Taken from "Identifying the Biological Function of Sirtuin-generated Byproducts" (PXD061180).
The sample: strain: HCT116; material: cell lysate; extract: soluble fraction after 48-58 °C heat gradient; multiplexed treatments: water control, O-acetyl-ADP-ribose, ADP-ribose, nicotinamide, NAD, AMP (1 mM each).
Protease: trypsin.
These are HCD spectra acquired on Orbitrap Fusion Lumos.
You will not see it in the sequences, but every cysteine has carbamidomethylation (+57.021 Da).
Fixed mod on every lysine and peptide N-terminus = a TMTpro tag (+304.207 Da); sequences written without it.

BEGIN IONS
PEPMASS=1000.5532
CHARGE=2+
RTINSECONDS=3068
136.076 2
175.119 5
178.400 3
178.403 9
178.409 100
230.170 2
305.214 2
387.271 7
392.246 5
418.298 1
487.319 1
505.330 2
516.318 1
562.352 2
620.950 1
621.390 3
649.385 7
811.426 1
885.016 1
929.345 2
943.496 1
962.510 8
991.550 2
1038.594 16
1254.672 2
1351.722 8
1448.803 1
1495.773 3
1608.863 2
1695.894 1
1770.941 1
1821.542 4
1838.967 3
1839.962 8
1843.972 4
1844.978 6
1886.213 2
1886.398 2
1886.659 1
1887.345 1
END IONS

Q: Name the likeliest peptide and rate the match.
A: SLGSPSEPPQTLDLVR (very strong, 99%)

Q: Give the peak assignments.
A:
  1038.594 y9
  962.510 b7
  1351.722 y12
  387.271 y3
  649.385 b4
  392.246 b1
  175.119 y1
  621.390 a4
  1495.773 y14
  1608.863 y15
  991.550 precursor-H2O++
  505.330 b2
  562.352 b3
  305.214 whole tag
  1254.672 y11
  487.319 b2-H2O

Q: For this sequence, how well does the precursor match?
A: The calculated m/z equals 1000.5528; accordingly, the error equals +0.4 ppm.

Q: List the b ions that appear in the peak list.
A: b1, b2, b3, b4 and b7.

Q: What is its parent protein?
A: Regulation of nuclear pre-mRNA domain-containing protein 1A (RPRD1A, Q96P16), residues 153 to 168.

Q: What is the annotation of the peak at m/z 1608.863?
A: Peak at m/z 1608.863, assigned y15: the last 15 residues (LGSPSEPPQTLDLVR), charge 1+.